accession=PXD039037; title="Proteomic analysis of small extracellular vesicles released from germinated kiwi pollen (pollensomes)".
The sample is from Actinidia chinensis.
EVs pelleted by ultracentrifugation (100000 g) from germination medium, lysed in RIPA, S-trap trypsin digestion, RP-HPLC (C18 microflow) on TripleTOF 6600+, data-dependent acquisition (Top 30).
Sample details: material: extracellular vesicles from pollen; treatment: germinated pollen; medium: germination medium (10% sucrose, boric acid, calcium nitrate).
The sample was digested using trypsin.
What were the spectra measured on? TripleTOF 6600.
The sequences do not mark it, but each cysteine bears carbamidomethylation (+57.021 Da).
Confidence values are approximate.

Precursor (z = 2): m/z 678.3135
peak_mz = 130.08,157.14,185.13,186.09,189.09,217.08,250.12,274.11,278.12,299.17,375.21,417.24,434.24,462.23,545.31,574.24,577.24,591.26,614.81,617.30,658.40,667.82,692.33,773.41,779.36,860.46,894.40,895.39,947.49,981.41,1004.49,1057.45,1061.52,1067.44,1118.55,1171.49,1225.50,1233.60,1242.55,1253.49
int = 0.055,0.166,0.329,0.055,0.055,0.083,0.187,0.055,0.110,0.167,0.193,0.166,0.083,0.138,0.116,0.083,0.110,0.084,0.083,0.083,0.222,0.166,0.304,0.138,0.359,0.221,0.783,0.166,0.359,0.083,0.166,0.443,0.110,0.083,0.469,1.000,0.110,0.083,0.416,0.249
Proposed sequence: IANYDSTESPMK (confidence 0.99)
Formula: C57H90N14O22S
Calculated monoisotopic mass: 1354.6075 Da
Precursor mass error: +3.7 ppm
Bond coverage: 8 of 11
Source protein: Exocyst subunit Exo70 family protein (CEY00_Acc30503, A0A2R6P8Z2)
Taxon: Actinidia chinensis
Order not shown by the fragments: T7-E8, P10-K12
Matched peaks:
375.21: y(3)
692.33: y(6)
779.36: y(7)
1057.45: y(9)
1171.49: y(10)
1242.55: y(11)
185.13: b(2)
299.17: b(3)
462.23: b(4)
894.40: b(8)
981.41: b(9)
574.24: y(5)-NH3
577.24: y(10)-H2O++
1225.50: y(11)-NH3
186.09: int(AN)
189.09: int(ST)
217.08: int(ES)